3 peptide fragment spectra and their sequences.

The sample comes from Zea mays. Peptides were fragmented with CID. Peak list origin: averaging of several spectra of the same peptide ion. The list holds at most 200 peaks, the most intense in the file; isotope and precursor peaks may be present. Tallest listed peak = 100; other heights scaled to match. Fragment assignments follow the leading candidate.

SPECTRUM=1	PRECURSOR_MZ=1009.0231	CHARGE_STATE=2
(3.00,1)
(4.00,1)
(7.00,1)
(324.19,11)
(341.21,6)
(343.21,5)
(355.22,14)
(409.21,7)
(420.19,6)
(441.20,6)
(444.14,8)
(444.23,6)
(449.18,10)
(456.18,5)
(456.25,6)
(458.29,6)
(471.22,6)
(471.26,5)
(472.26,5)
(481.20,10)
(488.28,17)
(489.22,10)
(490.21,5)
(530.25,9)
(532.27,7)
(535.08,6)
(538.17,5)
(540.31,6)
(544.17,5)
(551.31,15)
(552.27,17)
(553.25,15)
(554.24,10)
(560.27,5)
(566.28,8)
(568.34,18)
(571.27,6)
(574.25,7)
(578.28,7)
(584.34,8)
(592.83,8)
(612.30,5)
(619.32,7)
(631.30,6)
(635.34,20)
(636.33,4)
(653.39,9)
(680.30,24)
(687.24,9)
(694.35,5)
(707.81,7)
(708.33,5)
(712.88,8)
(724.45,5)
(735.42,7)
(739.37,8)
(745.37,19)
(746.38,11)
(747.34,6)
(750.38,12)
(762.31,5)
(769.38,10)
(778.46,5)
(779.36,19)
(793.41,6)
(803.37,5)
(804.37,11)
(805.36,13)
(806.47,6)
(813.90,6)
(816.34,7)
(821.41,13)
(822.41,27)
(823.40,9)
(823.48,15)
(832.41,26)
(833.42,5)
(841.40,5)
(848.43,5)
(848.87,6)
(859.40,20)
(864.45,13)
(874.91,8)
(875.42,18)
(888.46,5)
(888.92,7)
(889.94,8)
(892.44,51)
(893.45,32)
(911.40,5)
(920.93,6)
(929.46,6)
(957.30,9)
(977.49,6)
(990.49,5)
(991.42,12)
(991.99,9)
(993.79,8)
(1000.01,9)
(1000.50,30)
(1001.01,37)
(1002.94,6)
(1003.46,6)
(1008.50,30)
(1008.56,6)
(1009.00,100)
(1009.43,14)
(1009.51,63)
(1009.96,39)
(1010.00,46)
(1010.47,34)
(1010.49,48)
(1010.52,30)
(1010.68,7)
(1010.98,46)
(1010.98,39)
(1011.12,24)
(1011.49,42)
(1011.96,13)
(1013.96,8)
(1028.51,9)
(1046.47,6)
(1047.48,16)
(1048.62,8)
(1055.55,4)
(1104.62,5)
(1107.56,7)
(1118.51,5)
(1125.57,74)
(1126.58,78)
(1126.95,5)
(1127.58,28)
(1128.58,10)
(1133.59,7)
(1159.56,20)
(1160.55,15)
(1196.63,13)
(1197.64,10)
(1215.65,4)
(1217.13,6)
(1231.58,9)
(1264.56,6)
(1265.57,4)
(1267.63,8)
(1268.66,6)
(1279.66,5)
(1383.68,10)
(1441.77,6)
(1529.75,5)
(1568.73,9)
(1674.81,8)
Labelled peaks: y8 = 745.37, y9 +S = 832.41, y11 +PV = 1028.51, y12 +P = 1125.57, y13 +A = 1196.63, y14 +A = 1267.63, y18^2+ = 888.46, b3 +QIV = 341.21, b4 +F = 488.28, b5 +F = 635.34, b6 +D = 750.38, b7 +A = 821.41, b8 +A = 892.44, b14 = 1529.75, y12-H2O = 1107.56, b3-NH3 = 324.19, b4-NH3 = 471.26, b7-H2O = 803.37, b7-NH3 = 804.37, b8-NH3 = 875.42, b13-NH3 = 1383.68, b15-H2O = 1568.73, a7 = 793.41, a8 = 864.45, precursor-H2O^2+ = 1000.01, precursor-NH3^2+ = 1000.50, precursor^2+ = 1009.00, int. FFDA = 481.20, y8 M+1 = 746.38, y9 M+1 = 833.42, b8 M+1 = 893.45, precursor-NH3^2+ M+1 = 1001.01, precursor^2+ M+1 = 1009.51, precursor^2+ M+2 = 1010.00, precursor^2+ M+3 = 1010.49, y12 M+1 = 1126.58, y12 M+2 = 1127.58, y12 M+3 = 1128.58, y13 M+1 = 1197.64
Hits:
- QIVFFDAAPPVSQEGGGAVK - 90%

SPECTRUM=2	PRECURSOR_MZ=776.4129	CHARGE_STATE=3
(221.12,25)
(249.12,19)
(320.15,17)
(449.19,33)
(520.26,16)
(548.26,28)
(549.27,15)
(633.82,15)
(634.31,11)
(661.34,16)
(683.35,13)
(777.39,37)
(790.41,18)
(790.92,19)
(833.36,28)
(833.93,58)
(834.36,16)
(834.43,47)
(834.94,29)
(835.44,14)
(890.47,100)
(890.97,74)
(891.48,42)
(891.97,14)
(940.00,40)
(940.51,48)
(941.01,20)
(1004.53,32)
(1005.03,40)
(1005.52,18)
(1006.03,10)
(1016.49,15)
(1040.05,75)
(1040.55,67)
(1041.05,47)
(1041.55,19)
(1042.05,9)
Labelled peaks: y8 = 1016.49, y10^2+ +HL = 633.82, y11^2+ +V = 683.35, y13^2+ +TI = 790.41, y14^2+ +S = 833.93, y15^2+ +I = 890.47, y16^2+ +V = 940.00, y17^2+ +E = 1004.53, y18^2+ +A = 1040.05, b2 +TF = 249.12, b3 +A = 320.15, b4 +E = 449.19, b5 +V = 548.26, b6 +I = 661.34, a2 = 221.12, a5 = 520.26, b5 M+1 = 549.27, y10^2+ M+1 = 634.31, y13^2+ M+1 = 790.92, y14^2+ M+1 = 834.43, y14^2+ M+2 = 834.94, y14^2+ M+3 = 835.44, y15^2+ M+1 = 890.97, y15^2+ M+2 = 891.48, y15^2+ M+3 = 891.97, y16^2+ M+1 = 940.51, y16^2+ M+2 = 941.01, y17^2+ M+1 = 1005.03, y17^2+ M+2 = 1005.52, y17^2+ M+3 = 1006.03, y18^2+ M+1 = 1040.55, y18^2+ M+2 = 1041.05, y18^2+ M+3 = 1041.55
Hits:
- TFAEVISTIVHLQEEEVNLR - 90%

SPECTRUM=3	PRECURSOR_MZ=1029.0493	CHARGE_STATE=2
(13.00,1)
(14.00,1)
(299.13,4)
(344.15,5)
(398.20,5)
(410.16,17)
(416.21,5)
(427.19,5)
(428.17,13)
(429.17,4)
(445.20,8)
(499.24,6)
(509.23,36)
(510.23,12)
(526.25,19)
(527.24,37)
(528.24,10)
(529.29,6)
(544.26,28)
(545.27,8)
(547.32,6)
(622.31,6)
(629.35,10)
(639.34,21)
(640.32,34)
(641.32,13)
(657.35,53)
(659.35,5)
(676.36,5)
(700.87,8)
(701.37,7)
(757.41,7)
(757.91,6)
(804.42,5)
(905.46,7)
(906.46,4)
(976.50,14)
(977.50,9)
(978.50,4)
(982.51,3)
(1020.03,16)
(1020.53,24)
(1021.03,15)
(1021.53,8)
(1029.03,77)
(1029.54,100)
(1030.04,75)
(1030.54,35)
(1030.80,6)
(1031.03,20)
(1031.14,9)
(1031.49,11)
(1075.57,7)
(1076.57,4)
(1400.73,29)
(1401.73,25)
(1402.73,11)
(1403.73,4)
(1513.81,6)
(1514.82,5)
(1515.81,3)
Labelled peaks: y4 = 547.32, y5 +E = 676.36, y6 +Q = 804.42, y7 +T = 905.46, y8 +A = 976.50, y9 +V = 1075.57, y12 +PDL = 1400.73, y12^2+ = 700.87, y13 +L = 1513.81, y13^2+ = 757.41, b4 = 344.15, b5 +T = 445.20, b6 +V = 544.26, b7 +L = 657.35, b10 +PDL = 982.51, b5-H2O = 427.19, b5-NH3 = 428.17, b6-H2O = 526.25, b6-NH3 = 527.24, b7-H2O = 639.34, b7-NH3 = 640.32, a7 = 629.35, precursor-H2O^2+ = 1020.03, precursor-NH3^2+ = 1020.53, precursor^2+ = 1029.03, b5-NH3 M+1 = 429.17, b6-NH3 M+1 = 528.24, b6 M+1 = 545.27, b7-NH3 M+1 = 641.32, y12^2+ M+1 = 701.37, y13^2+ M+1 = 757.91, y7 M+1 = 906.46, y8 M+1 = 977.50, y8 M+2 = 978.50, precursor-NH3^2+ M+1 = 1021.03, precursor-NH3^2+ M+2 = 1021.53, precursor^2+ M+1 = 1029.54, precursor^2+ M+2 = 1030.04, precursor^2+ M+3 = 1030.54, y9 M+1 = 1076.57, y12 M+1 = 1401.73, y12 M+2 = 1402.73, y12 M+3 = 1403.73, y13 M+1 = 1514.82, y13 M+2 = 1515.81
Hits:
- QSGATVLPDLVATQEWLTK - 99%